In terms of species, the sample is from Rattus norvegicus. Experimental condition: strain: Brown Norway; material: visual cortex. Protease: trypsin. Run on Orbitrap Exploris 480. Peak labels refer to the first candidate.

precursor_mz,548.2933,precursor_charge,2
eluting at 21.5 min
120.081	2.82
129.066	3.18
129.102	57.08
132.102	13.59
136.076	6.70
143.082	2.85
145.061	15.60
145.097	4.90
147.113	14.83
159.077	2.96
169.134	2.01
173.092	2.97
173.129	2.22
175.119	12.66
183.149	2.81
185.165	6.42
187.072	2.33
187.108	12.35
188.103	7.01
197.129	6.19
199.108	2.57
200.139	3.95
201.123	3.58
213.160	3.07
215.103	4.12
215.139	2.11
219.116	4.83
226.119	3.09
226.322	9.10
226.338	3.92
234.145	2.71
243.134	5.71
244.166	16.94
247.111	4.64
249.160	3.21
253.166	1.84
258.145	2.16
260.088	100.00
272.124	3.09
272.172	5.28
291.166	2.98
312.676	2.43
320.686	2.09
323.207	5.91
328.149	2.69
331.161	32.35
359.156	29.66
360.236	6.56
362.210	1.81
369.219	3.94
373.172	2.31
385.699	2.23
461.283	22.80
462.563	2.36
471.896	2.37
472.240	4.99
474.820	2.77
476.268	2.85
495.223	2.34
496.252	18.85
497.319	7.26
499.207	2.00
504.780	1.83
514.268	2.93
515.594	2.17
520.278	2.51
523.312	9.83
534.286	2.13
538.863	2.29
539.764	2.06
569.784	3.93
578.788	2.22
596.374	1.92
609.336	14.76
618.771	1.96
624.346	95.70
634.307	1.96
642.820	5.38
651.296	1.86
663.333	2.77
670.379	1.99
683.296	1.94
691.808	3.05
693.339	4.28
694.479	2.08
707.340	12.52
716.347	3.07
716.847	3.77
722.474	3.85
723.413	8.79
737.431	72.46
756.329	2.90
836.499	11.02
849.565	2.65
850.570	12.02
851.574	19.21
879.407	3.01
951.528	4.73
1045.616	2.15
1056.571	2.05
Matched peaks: 147.113 = y1 +K, 360.236 = y3 +GR, 461.283 = y4 +T, 624.346 = y5 +Y, 312.676 = y5^2, 737.431 = y6 +I, 369.219 = y6^2, 836.499 = y7 +V, 951.528 = y8 +D, 476.268 = y8^2, 504.780 = y9^2 +G, 145.061 = b2 +SG, 260.088 = b3 +D, 359.156 = b4 +V, 472.240 = b5 +I, 129.102 = y1-H2O, 331.161 = a4, 159.077 = internal-TG, 185.165 = internal-VI-CO, 187.108 = internal-DV-CO, 213.160 = internal-VI, 215.103 = internal-DV, 272.124 = internal-GDV, 136.076 = imm. Y
Proposed peptide: SGDVIYTGRK (99%)
Modifications: none; Calculated monoisotopic mass: 1094.5720 Da; Intensity explained: 60%; Bonds covered: 8 of 9; Precursor neutral mass: 1094.572 Da; Stretches of unproven order: G8-R9
Looks chimeric with: LSAKPVPPKPEPKPR (3+, m/z 547.67): 175.119 = y1, 201.123 = b2, 272.172 = y2, 497.319 = y4, 596.374 = b6, 723.413 = y6, 1045.616 = y9